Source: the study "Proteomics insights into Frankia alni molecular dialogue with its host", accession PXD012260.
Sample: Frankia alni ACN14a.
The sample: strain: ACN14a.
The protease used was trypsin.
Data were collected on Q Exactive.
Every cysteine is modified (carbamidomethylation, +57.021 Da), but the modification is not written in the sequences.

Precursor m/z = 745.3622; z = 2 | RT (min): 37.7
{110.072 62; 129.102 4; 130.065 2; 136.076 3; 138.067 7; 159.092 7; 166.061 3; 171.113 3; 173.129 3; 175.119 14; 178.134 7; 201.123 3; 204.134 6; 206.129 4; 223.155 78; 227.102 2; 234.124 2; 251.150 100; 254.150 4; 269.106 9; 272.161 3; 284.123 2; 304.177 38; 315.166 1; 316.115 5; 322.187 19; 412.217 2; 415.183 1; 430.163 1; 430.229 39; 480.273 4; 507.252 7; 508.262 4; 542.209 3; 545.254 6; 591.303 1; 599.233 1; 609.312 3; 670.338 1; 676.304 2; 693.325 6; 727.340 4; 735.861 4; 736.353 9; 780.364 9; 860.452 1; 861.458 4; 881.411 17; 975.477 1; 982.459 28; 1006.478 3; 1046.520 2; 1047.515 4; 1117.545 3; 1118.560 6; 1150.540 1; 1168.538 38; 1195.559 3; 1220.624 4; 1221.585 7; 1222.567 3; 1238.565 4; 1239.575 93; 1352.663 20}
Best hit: HLAWTTSWGSSTR, 99%
Modifications: none; Elemental formula: C66H96N20O20; Calculated monoisotopic mass: 1488.7110 Da; Precursor error: -0.8 ppm; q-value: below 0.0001; Source protein: Proline--tRNA ligase (proS, Q0RBM4); Residues: 250-262; Order taken from the database: G9-T12
Peaks accounted for: H immonium = 110.07, W immonium = 159.09, y1 = 175.12, a2 = 223.16, b2 = 251.15, b3-H2O = 304.18, b3 = 322.19, a4 = 480.27, y5 = 507.25, b4 = 508.26, b5-H2O = 591.30, b5 = 609.31, y6-NH3 = 676.30, y6 = 693.33, prec-H2O(2+) = 736.35, y7 = 780.36, y8 = 881.41, y9 = 982.46, y10 = 1168.54, y11 = 1239.58, y12 = 1352.66